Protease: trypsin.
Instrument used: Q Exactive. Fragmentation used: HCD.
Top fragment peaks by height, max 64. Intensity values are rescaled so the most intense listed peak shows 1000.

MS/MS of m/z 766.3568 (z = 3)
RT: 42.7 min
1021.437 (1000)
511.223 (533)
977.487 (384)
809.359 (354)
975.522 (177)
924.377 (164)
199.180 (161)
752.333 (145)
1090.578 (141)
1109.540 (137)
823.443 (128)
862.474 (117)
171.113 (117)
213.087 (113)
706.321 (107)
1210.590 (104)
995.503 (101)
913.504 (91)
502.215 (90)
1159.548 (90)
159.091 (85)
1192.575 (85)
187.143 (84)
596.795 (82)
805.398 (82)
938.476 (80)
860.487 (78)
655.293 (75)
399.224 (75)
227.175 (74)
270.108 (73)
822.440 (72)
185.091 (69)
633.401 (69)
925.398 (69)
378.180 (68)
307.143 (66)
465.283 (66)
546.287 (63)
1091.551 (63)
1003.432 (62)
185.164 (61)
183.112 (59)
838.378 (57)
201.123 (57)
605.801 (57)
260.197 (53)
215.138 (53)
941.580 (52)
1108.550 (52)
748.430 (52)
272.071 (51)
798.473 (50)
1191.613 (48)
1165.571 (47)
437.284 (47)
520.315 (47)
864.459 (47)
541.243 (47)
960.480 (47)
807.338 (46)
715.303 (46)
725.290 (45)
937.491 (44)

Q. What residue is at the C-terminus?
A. K (lysine).

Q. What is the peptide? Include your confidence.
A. AVLDFC[Carbamidomethyl]VGDLSVPDGPGGYAC[Carbamidomethyl]K (0.99)

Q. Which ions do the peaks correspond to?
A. 1021.437 is y10, 511.223 is y10^2+, 809.359 is y8, 752.333 is y7, 171.113 is b2, 213.087 is internal PD, 706.321 is b6, 502.215 is y10-H2O^2+, 1159.548 is b11-H2O, 399.224 is b4, 270.108 is internal PDG, 185.091 is internal PD-CO, 378.180 is y3, 307.143 is y2, 546.287 is b5, 1003.432 is y10-H2O, 183.112 is internal LS-H2O, 201.123 is internal LS, 541.243 is y4